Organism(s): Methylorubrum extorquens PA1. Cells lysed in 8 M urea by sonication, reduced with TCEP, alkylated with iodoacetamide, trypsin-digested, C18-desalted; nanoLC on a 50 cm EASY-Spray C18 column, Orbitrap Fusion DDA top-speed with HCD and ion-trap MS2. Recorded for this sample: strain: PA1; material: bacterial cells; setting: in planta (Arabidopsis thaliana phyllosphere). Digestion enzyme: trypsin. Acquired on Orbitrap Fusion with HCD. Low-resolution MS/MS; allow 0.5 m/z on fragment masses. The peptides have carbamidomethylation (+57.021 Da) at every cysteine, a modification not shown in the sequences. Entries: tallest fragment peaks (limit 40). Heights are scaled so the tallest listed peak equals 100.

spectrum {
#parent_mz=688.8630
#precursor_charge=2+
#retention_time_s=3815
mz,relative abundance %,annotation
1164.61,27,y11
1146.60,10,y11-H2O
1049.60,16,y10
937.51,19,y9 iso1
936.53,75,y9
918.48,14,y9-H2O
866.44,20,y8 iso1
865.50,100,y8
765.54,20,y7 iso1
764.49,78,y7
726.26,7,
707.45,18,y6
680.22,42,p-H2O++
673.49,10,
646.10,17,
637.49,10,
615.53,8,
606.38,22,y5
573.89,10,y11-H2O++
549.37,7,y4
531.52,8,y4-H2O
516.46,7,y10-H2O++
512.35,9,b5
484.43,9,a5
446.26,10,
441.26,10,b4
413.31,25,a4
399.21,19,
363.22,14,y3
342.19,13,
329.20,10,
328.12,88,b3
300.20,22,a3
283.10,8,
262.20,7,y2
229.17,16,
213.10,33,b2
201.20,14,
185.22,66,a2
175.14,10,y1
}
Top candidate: VLDLATGTGWTSR [firm]
Mods: none
Chemical formula: C60H97N17O20
Calculated monoisotopic mass: 1375.7096 Da
Precursor error: +1.4 ppm
Cleavages seen: 11 of 12
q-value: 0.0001
Precursor neutral mass: 1375.711 Da